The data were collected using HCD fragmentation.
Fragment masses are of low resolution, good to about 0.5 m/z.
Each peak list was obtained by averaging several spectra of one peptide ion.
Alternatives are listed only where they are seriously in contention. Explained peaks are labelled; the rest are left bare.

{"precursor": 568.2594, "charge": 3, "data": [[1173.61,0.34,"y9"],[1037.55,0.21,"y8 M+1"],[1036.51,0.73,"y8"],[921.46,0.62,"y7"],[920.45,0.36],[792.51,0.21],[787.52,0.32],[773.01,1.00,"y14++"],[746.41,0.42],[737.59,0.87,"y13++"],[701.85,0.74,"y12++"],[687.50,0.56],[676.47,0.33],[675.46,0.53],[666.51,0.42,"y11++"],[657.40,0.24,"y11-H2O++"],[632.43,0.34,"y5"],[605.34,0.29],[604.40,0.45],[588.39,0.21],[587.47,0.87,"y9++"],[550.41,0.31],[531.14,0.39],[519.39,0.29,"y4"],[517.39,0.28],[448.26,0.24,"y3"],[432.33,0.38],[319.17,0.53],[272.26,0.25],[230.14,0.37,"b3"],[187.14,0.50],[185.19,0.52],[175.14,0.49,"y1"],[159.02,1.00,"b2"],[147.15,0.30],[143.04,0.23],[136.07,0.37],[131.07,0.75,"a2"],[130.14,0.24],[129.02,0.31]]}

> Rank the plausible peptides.
SAAAASAHDC(cam)ELAC(cam)LR
ID confidence: 99%

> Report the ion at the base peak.
The peak at m/z 159.02 is b2: the first 2 residues (SA), charge 1+.

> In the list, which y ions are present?
y1, y3, y4, y5, y7, y8, y9, y11, y12, y13 and y14.

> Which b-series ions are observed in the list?
b2 and b3.